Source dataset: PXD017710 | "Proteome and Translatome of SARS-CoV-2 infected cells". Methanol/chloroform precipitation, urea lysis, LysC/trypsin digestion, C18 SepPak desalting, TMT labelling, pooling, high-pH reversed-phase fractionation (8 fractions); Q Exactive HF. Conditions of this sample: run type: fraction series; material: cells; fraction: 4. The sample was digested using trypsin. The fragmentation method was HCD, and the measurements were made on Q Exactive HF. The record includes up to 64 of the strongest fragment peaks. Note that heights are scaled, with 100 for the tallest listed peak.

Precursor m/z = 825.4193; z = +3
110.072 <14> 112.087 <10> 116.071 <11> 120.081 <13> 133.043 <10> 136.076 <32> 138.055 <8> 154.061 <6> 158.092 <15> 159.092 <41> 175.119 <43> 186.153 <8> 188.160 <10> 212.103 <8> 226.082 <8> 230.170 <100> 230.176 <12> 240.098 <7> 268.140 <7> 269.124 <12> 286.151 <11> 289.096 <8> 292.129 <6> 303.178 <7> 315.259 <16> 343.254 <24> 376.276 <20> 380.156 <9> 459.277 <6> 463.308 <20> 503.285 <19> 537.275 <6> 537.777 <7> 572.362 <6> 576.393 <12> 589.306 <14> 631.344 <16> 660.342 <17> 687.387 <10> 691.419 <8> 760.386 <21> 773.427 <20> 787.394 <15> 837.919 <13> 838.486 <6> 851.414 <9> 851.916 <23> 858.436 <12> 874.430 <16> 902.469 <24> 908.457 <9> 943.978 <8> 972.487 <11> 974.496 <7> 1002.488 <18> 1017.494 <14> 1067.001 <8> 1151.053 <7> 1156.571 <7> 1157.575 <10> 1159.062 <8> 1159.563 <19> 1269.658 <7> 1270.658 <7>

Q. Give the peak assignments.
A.
  112.087 immonium R-17
  133.043 immonium C(cam)
  158.092 y1-17
  159.092 immonium W
  175.119 y1
  230.170 intact tag
  286.151 y2-17
  303.178 y2
  315.259 a1
  343.254 b1
  503.285 b2
  589.306 y5
  631.344 b3
  660.342 y6
  760.386 b4
  773.427 y7
  851.414 b11(2+)
  874.430 b5
  902.469 y8
  974.496 a6
  1002.488 b6
  1017.494 y9
  1156.571 y10-17
  1157.575 y10-17 M+1
  1269.658 y11-17
  1270.658 y11-17 M+1

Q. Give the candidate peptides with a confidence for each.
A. [TMT6plex]-LC[Carbamidomethyl]QENQWLRDELAGTQQR
Assignment confidence: 99%
Another precursor seems to contribute: [TMT6plex]-QTIDNSQGAYQEAFDISK[TMT6plex] (3+), giving y1 376.276, b2 459.277, y2 463.308, b3 572.362, y3 576.393, b4 687.387, y4 691.419, y5 838.486